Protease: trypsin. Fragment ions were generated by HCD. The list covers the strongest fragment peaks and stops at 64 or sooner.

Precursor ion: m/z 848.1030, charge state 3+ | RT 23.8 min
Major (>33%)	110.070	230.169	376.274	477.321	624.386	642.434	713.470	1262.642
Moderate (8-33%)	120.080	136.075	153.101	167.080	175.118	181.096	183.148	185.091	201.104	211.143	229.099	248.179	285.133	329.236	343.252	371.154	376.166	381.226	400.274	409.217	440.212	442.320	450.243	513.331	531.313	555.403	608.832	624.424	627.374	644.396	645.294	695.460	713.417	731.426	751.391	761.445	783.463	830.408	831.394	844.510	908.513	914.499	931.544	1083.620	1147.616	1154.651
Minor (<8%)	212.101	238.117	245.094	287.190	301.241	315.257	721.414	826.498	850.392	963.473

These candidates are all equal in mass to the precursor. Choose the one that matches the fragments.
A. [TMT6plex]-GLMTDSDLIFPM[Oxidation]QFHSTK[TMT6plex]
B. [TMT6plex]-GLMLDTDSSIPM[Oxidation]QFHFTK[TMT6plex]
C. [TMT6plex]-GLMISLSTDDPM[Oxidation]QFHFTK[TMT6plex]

C, sequence [TMT6plex]-GLMISLSTDDPM[Oxidation]QFHFTK[TMT6plex].

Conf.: 0.99
Fragment matches:
110.07 → imm(H)
120.08 → imm(F)
230.17 → tag ion
287.19 → b1
376.27 → y1
381.23 → y4^2
400.27 → b2
477.32 → y2
531.31 → b3
624.39 → y3
644.40 → b4
713.42 → b5-H2O
731.43 → b5
761.45 → y4
826.50 → b6-H2O
844.51 → b6
908.51 → y5
931.54 → b7
1147.62 → b9
1262.64 → b10